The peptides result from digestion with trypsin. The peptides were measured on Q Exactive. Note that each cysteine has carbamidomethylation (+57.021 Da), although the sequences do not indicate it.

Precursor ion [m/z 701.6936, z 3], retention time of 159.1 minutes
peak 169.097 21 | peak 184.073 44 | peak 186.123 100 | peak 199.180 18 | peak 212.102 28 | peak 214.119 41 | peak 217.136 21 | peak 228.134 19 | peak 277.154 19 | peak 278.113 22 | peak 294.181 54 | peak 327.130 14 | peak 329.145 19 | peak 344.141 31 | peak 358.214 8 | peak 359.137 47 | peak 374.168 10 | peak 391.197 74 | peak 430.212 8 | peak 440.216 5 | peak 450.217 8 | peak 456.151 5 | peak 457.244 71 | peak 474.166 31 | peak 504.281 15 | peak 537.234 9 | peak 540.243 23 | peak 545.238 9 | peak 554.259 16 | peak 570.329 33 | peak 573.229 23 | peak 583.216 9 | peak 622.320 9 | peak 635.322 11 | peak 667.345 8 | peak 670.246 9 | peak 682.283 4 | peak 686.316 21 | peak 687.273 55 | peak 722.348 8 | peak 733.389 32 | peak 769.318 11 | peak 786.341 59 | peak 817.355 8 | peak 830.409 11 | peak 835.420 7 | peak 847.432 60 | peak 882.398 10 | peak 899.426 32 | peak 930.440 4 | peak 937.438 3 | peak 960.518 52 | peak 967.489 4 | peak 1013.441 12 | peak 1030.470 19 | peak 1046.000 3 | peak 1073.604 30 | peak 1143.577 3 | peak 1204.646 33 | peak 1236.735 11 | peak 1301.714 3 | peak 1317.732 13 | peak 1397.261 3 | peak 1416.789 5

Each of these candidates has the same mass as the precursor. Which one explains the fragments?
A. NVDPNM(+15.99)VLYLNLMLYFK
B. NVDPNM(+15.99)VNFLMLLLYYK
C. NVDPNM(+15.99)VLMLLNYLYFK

NVDPNM(+15.99)VLMLLNYLYFK, listed as C. Ion types: b and y; matched: 12 for A, 7 for B and 17 for C.

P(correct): 99%
Peak assignments: a2 (186.123), internal PN (212.102), b2 (214.119), internal LN (228.134), y2-NH3 (277.154), internal NY (278.113), y2 (294.181), internal DPN (327.130), b3 (329.145), internal LML (358.214), internal PNM(+15.99) (359.137), internal LNY (391.197), y3-NH3 (440.216), y3 (457.244), internal DPNM(+15.99) (474.166), internal LLNY (504.281), b5 (540.243), internal NYLY (554.259), y4 (570.329), b6-NH3 (670.246), b6 (687.273), b7-CH4SO (722.348), y5 (733.389), b7-NH3 (769.318), b7 (786.341), y6-NH3 (830.409), y6 (847.432), b8-NH3 (882.398), b8 (899.426), y7 (960.518), b9-NH3 (1013.441), b9 (1030.470), y8 (1073.604), y9 (1204.646), y10 (1317.732), y11 (1416.789)